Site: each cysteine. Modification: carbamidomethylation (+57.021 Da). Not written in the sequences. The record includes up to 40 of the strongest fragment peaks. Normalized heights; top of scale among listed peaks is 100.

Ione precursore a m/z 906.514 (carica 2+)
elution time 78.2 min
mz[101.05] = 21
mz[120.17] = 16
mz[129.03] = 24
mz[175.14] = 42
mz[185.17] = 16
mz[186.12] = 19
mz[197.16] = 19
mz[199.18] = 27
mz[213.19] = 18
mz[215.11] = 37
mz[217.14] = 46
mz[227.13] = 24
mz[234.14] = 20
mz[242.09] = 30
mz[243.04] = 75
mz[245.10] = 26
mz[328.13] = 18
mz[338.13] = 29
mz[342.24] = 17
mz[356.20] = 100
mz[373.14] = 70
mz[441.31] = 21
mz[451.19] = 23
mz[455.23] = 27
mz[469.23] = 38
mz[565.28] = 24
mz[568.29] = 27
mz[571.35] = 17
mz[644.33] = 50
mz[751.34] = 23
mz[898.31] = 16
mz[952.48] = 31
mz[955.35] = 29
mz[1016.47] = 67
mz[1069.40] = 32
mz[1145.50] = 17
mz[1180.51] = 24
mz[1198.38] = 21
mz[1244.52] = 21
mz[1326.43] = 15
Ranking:
1. EILIVVEPM(+15.99)QPLSISK (prob. 99%)
Mods: oxidation on M9; Molecular formula: C82H142N18O25S; Monoisotopic mass: 1811.0114 Da; Bond coverage: 8 of 15; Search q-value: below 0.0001; From protein: Uncharacterized protein (SPN3US_0213, G5DEV6); Organism: Salmonella phage; Precursor neutral mass: 1811.013 Da; Residues whose order the peaks leave open: E1-I2, P8-Q10, P11-I14, S15-K16
Fragment assignments:
  234.14 y2
  644.33 y6
  1016.47 y9
  1145.50 y10
  1244.52 y11
  243.04 b2
  356.20 b3
  469.23 b4
  568.29 b5
  129.03 y1-18
  338.13 b3-18
  451.19 b4-18
  215.11 a2
  328.13 a3
  441.31 a4

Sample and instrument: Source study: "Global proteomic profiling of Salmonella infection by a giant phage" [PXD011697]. Organism: Salmonella phage SPN3US. Experimental condition: material: cells; medium: M9CA medium with glucose. enzyme=trypsin. Measured on Orbitrap Fusion Lumos. Fragments were measured at unit resolution, so match them within 0.5 m/z.